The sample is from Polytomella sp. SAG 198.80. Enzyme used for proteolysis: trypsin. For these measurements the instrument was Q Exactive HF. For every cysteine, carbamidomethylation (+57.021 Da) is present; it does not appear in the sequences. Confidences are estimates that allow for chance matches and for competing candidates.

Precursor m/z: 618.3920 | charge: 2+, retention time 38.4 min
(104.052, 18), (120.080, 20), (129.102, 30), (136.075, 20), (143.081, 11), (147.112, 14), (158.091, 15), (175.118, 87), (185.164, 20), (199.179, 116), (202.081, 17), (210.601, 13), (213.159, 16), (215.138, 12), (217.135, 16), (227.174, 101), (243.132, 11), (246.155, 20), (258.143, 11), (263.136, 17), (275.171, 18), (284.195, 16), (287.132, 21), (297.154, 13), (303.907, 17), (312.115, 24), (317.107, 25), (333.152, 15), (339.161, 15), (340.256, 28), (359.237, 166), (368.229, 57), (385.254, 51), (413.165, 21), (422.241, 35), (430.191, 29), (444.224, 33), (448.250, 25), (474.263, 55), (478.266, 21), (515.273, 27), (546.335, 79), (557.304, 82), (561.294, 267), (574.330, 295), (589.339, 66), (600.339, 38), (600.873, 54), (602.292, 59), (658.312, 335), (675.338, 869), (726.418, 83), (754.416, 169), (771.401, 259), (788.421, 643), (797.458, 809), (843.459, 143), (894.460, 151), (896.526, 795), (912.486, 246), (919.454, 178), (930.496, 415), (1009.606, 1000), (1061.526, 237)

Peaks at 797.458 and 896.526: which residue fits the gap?
It works out to 99.068, which fits valine (V) (residue mass 99.068).

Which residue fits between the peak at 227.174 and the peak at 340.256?
The separation is 113.082, consistent with leucine or isoleucine (L/I) at residue mass 113.084.

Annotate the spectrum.
158.09: y1-NH3
175.12: y1
199.18: a2
227.17: b2
284.20: internal-IVA
340.26: b3
368.23: y3-NH3
385.25: y3
726.42: y6
797.46: y7
896.53: y8
1009.61: y9

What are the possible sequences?
* LIIVANNLPLR (confident)

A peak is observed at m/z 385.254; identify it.
The ion y3 accounts for m/z 385.254: the last 3 residues (PLR), charge 1+.